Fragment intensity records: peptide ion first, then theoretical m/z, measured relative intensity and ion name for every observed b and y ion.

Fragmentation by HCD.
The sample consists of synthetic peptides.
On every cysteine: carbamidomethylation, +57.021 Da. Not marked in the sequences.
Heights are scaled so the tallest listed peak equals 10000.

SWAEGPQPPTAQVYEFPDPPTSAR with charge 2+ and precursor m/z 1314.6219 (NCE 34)
175.119,425 (y1)
274.119,441 (b2)
345.156,108 (b3)
474.198,145 (b4)
531.289,142 (y5)
628.341,10000 (y6)
840.421,493 (y8)
936.960,963 (y17^2)
987.489,400 (y9)
1116.532,298 (y10)
1250.580,115 (b12)
1279.595,316 (y11)
1378.664,131 (y12)
1506.722,202 (y13)
1775.860,260 (y16)
1872.913,404 (y17)

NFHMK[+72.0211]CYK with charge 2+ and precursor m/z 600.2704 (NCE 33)
147.113,9697 (y1)
262.119,1964 (b2)
310.176,5771 (y2)
399.178,10000 (b3)
530.218,3662 (b4)
730.334,4316 (b5)

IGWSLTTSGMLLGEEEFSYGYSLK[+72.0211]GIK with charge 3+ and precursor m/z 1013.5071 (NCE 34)
147.113,3623 (y1)
171.113,3523 (b2)
317.218,3599 (y3)
517.334,2874 (y4)
717.451,3245 (y6)
880.514,2637 (y7)
937.535,10000 (y8)
1100.599,2898 (y9)
1147.582,2136 (b11)
1187.631,4275 (y10)
1334.699,2406 (y11)

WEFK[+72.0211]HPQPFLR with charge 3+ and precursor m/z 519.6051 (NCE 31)
175.119,1825 (y1)
218.139,120 (y3^2)
266.666,394 (y4^2)
288.203,252 (y2)
316.129,1259 (b2)
379.221,1975 (y6^2)
400.690,74 (b5^2)
435.271,257 (y3)
447.751,2571 (y7^2)
449.216,129 (b6^2)
463.198,249 (b3)
513.246,106 (b7^2)
532.324,7578 (y4)
547.809,1166 (y8^2)
621.343,1909 (y9^2)
635.306,45 (b9^2)
660.383,800 (y5)
685.864,2563 (y10^2)
757.436,10000 (y6)
800.373,166 (b5)
894.494,2288 (y7)
897.425,11 (b6)
1025.484,58 (b7)
1094.611,287 (y8)
1241.679,28 (y9)